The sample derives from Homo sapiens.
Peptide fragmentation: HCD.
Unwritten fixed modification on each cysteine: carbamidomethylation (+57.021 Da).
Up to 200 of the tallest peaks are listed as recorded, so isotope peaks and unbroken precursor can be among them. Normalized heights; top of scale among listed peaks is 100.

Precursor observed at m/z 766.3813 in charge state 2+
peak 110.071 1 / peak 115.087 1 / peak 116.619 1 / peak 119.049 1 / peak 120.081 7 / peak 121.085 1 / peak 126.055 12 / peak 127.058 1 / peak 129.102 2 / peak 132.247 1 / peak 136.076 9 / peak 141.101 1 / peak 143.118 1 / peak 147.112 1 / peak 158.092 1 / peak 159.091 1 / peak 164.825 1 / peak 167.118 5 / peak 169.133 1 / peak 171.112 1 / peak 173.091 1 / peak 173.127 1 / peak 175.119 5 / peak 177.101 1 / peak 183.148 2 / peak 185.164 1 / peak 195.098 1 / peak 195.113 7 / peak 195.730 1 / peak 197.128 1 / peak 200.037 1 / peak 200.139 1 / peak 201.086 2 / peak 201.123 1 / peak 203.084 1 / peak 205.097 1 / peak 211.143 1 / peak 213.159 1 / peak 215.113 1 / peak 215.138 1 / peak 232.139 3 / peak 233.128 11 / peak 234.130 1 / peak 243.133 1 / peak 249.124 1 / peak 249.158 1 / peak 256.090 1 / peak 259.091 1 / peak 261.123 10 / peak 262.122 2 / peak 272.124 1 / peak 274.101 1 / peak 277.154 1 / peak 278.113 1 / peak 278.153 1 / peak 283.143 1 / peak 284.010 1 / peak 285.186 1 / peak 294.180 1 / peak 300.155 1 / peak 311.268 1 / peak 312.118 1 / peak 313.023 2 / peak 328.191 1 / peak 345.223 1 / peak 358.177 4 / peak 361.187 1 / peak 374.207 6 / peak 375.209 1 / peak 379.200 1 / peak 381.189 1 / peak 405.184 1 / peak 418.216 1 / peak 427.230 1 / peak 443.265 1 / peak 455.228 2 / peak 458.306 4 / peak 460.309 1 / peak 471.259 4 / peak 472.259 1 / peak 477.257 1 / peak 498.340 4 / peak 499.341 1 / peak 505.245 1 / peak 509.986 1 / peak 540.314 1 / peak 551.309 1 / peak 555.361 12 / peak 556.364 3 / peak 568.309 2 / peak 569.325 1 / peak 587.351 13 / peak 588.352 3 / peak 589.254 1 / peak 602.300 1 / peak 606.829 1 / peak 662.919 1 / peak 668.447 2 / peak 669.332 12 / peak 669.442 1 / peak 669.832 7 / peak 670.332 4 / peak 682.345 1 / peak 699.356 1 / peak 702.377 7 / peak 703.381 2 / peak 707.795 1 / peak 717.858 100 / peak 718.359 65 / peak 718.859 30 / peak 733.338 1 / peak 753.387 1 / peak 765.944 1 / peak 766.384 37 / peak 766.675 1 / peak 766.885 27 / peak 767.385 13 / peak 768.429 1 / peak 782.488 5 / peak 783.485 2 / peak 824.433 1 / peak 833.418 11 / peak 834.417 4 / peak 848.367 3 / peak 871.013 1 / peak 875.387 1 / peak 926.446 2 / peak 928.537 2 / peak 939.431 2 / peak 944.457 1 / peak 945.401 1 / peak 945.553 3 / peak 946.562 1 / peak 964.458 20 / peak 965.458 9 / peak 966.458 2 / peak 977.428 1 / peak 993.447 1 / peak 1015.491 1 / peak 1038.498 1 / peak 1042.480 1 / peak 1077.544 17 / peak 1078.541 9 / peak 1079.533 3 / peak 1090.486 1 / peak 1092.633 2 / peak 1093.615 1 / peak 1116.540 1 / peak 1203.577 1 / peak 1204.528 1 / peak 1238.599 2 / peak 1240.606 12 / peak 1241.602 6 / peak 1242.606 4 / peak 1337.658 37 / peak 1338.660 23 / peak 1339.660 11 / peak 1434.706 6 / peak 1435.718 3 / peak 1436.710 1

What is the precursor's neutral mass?
1530.748 Da, which is the difference m/z − 1.00728 multiplied by 2.

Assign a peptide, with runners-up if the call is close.
PPPYLMMDELLGR
ID confidence: high, 90%

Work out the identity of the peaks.
136.076 imm Y, 143.118 internal-LG-CO, 158.092 y1-NH3, 167.118 a2, 171.112 internal-LG, 175.119 y1, 177.101 b2-H2O, 195.113 b2, 215.113 y2-NH3, 215.138 internal-EL-CO, 232.139 y2, 233.128 internal-PY-CO, 234.130 internal-PY-CO isotope, 243.133 internal-EL, 249.158 internal-YL-CO, 261.123 internal-PY, 277.154 internal-YL, 345.223 y3, 358.177 internal-PPY, 374.207 internal-PYL, 375.209 internal-PYL isotope, 427.230 a4, 455.228 b4, 458.306 y4, 471.259 internal-PPYL, 472.259 internal-PPYL isotope, 505.245 internal-PYLM, 540.314 a5, 568.309 b5, 587.351 y5, 588.352 y5 isotope, 602.300 internal-PPYLM, 669.332 y11^2, 669.832 y11^2 isotope, 670.332 y11^2 2nd isotope, 699.356 b6, 702.377 y6, 703.381 y6 isotope, 717.858 y12^2, 718.359 y12^2 isotope, 718.859 y12^2 2nd isotope, 733.338 internal-PPYLMM, 766.384 prec^2, 766.885 prec^2 isotope, 767.385 prec^2 2nd isotope, 833.418 y7, 834.417 y7 isotope, 964.458 y8, 965.458 y8 isotope, 966.458 y8 2nd isotope, 1077.544 y9, 1078.541 y9 isotope, 1240.606 y10, 1241.602 y10 isotope, 1242.606 y10 2nd isotope, 1337.658 y11, 1338.660 y11 isotope, 1339.660 y11 2nd isotope, 1434.706 y12, 1435.718 y12 isotope, 1436.710 y12 2nd isotope

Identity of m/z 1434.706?
The peak at m/z 1434.706 belongs to y12, i.e. the last 12 residues (PPYLMMDELLGR), charge 1+.

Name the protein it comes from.
Mitochondrial tRNA methylthiotransferase CDK5RAP1 (CDK5RAP1, Q96SZ6), residues 86 to 98.

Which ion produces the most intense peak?
m/z 717.858 represents y12^2, namely the last 12 residues (PPYLMMDELLGR), charge 2+.